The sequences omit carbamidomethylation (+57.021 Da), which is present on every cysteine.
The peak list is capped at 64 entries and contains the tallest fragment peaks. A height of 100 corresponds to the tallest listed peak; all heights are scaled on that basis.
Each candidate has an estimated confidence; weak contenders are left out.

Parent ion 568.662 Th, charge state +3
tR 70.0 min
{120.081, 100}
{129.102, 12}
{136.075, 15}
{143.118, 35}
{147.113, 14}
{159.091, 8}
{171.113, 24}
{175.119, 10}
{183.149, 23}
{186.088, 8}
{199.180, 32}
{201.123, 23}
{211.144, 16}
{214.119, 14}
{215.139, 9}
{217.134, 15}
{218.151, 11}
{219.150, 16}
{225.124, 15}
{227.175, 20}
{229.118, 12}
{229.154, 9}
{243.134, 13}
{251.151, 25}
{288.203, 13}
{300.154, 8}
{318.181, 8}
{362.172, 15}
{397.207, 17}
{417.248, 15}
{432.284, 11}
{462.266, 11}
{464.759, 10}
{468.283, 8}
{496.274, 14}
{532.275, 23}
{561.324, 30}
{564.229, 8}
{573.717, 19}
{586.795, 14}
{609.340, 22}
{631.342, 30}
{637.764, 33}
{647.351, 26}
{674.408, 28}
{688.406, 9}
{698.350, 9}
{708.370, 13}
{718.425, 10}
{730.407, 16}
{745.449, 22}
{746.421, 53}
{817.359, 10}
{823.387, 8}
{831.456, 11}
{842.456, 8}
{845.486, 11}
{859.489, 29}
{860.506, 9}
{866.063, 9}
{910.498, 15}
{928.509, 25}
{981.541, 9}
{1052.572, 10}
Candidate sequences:
1. LHPIEGVVNALETLAK - 99%
Share of listed intensity explained: 31%; Protein: Fatty acid synthase (PSYICH_LOCUS15116, A0A9P0DBQ1); Location: 2132-2147; Precursor neutral mass: 1702.964 Da
Identified fragments: 147.113 (y1) | 218.151 (y2) | 432.284 (y4) | 561.324 (y5) | 674.408 (y6) | 745.449 (y7) | 859.489 (y8) | 251.151 (b2) | 647.351 (b6) | 746.421 (b7) | 845.486 (b8) | 129.102 (y1-H2O) | 201.123 (y2-NH3) | 842.456 (y8-NH3) | 718.425 (a7) | 300.154 (internal IEG) | 397.207 (internal PIEG) | 496.274 (internal PIEGV)

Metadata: Organism of origin: Psylliodes chrysocephalus. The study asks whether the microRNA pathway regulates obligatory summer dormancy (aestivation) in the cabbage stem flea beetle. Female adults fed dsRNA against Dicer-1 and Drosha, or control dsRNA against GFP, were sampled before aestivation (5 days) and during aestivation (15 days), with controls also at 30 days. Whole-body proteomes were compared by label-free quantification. Sample conditions: material: whole body, adult females (pool of 4). Proteins were cut into peptides with trypsin. Acquired on Q Exactive with HCD.